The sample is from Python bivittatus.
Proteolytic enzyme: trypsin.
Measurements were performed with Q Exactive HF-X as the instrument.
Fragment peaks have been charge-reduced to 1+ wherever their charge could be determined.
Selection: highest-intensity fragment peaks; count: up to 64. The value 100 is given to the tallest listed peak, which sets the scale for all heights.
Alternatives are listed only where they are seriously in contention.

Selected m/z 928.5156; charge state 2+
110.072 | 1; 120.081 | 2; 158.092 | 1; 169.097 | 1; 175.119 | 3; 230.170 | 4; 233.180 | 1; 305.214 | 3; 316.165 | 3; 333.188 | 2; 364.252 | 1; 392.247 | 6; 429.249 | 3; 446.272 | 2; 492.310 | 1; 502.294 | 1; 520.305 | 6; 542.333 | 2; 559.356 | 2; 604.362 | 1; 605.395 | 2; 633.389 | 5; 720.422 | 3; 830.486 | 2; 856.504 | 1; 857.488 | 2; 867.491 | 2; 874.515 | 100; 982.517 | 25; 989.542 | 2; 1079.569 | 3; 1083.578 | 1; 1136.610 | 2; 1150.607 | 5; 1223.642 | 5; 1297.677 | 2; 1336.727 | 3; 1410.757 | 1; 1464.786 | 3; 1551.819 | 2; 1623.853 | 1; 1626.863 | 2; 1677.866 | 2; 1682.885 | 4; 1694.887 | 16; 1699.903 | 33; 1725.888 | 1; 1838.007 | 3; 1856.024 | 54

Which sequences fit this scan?
(tmtpro)-SQLSFDPAFLLTGR (confidence 99%)

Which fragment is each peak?
175.119 [y1 +R] | 333.188 [y3 +TG] | 446.272 [y4 +L] | 559.356 [y5 +L] | 874.515 [y8 +PAF] | 989.542 [y9 +D] | 1136.610 [y10 +F] | 1223.642 [y11 +S] | 1336.727 [y12 +L] | 1464.786 [y13 +Q] | 392.247 [b1 +(tmtpro)-S] | 520.305 [b2 +Q] | 633.389 [b3 +L] | 720.422 [b4 +S] | 867.491 [b5 +F] | 982.517 [b6 +D] | 1079.569 [b7 +P] | 1150.607 [b8 +A] | 1297.677 [b9 +F] | 1410.757 [b10 +L] | 158.092 [y1-17] | 316.165 [y3-17] | 429.249 [y4-17] | 542.333 [y5-17] | 856.504 [y8-18] | 857.488 [y8-17] | 502.294 [b2-18] | 364.252 [a1] | 492.310 [a2] | 605.395 [a3] | 1856.024 [p] | 169.097 [internal PA] | 120.081 [immonium F] | 305.214 [intact tag]